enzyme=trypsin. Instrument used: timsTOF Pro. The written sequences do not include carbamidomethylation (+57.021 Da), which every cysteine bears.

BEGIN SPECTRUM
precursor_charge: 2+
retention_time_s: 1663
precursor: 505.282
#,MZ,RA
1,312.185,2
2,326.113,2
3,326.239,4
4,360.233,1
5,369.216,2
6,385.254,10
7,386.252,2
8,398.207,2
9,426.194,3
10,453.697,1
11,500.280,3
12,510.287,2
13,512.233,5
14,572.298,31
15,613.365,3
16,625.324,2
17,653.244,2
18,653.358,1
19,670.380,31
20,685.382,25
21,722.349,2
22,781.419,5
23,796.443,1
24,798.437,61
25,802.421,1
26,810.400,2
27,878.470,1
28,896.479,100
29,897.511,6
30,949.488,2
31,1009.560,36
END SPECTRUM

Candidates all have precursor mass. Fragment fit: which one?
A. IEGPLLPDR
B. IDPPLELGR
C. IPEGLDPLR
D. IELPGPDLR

C, i.e. IPEGLDPLR. Ion matches (b and y): 4 for A, 1 for B, 7 for C and 3 for D.

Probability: 0.99
Peak assignments: {"312.185": "a3", "385.254": "y3", "500.280": "y4", "510.287": "b5", "512.233": "int. PEGLD", "613.365": "y5", "625.324": "b6", "653.358": "y6-NH3", "670.380": "y6", "781.419": "y7-H2O", "878.470": "y8-H2O", "896.479": "y8", "1009.560": "parent"}